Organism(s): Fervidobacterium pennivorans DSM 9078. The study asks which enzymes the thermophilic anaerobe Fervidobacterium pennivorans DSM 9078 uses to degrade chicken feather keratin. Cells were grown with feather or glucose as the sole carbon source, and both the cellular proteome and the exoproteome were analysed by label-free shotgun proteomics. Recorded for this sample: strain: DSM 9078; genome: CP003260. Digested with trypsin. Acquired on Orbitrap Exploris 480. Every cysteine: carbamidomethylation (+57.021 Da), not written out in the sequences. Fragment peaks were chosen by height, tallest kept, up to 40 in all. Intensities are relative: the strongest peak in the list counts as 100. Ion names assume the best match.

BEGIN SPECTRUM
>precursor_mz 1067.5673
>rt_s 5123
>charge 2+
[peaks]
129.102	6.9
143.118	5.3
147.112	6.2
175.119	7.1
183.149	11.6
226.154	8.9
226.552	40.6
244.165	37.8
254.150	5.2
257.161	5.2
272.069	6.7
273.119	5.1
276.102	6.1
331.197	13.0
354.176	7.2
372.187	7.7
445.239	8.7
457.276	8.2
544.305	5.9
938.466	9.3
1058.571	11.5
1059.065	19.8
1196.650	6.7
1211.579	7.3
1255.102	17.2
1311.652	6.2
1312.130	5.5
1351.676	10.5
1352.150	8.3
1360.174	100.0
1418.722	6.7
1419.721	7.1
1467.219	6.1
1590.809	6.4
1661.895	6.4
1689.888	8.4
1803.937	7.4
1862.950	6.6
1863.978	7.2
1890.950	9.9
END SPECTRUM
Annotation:
y1 +K 147.112
y2 +P 244.165
y3 +S 331.197
y4 +N 445.239
y5 +V 544.305
y12 1196.650
y17 1862.950
b8 938.466
b13 1418.722
b15 +TA 1590.809
b16 +V 1689.888
b17 +N 1803.937
b18 +S 1890.950
y1-H2O 129.102
y2-H2O 226.154
b3-H2O 254.150
a2 143.118
a16 1661.895
prec-H2O^2 1058.571
prec-NH3^2 1059.065
internal-AVNS 372.187
b13 13C 1419.721
Possible sequences:
- GLTFFSERPGNVLTAVNSPK (prob. 0.90)
Modified residues: none; Molecular formula: C96H152N26O29; Theoretical neutral mass: 2133.1219 Da; Precursor error: -0.8 ppm; Bond coverage: 8 of 19; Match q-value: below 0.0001; Protein's organism: Fervidobacterium pennivorans; Observed mass: 2133.120 Da; Residues whose order the peaks leave open: G1-T3, F4-R8, P9-L13, T14-A15